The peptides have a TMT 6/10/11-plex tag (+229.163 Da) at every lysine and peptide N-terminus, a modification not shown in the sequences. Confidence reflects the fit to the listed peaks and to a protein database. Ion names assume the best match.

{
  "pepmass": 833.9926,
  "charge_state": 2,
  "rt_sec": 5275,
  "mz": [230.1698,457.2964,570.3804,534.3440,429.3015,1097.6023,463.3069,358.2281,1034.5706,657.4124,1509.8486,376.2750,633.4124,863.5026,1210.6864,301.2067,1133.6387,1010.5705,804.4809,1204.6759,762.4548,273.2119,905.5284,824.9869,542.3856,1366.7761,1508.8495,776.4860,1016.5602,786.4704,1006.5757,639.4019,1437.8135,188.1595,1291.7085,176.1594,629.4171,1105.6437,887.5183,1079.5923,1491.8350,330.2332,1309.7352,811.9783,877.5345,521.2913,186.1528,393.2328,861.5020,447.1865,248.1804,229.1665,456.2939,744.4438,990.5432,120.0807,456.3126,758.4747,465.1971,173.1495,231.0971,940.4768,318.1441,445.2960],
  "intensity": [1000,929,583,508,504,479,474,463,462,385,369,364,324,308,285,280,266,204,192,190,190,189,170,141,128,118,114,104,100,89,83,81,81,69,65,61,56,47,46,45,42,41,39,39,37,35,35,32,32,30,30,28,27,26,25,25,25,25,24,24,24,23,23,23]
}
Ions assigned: {"376.2750": "y(1)+", "463.3069": "y(2)+", "534.3440": "y(3)+", "633.4124": "y(4)+", "762.4548": "y(5)+", "863.5026": "y(6)+", "1010.5705": "y(7)+", "1097.6023": "y(8)+", "1210.6864": "y(9)+", "1366.7761": "y(11)+", "301.2067": "b(1)+", "358.2281": "b(2)+", "457.2964": "b(3)+", "570.3804": "b(4)+", "657.4124": "b(5)+", "804.4809": "b(6)+", "905.5284": "b(7)+", "1034.5706": "b(8)+", "1133.6387": "b(9)+", "1204.6759": "b(10)+", "1291.7085": "b(11)+", "445.2960": "y(2)-H2O+", "744.4438": "y(5)-H2O+", "1079.5923": "y(8)-H2O+", "639.4019": "b(5)-H2O+", "786.4704": "b(6)-H2O+", "887.5183": "b(7)-H2O+", "1016.5602": "b(8)-H2O+", "273.2119": "a(1)+", "330.2332": "a(2)+", "429.3015": "a(3)+", "542.3856": "a(4)+", "629.4171": "a(5)+", "776.4860": "a(6)+", "877.5345": "a(7)+", "1006.5757": "a(8)+", "1105.6437": "a(9)+", "824.9869": "precursor-H2O++", "231.0971": "TE internal", "465.1971": "SFTE internal", "120.0807": "imm. F", "230.1698": "cleaved tag"}
Call: AGVISFTEVASK
Confidence: secure, 99%
PTMs: only the fixed ones; Calculated mass: 1665.9707 Da; Error: -0.0 ppm; Observed mass: 1665.971 Da

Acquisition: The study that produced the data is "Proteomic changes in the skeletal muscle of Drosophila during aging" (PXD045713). Taxonomy: Drosophila melanogaster. The peptides come from proteins digested with trypsin. These are HCD spectra acquired on Orbitrap Fusion.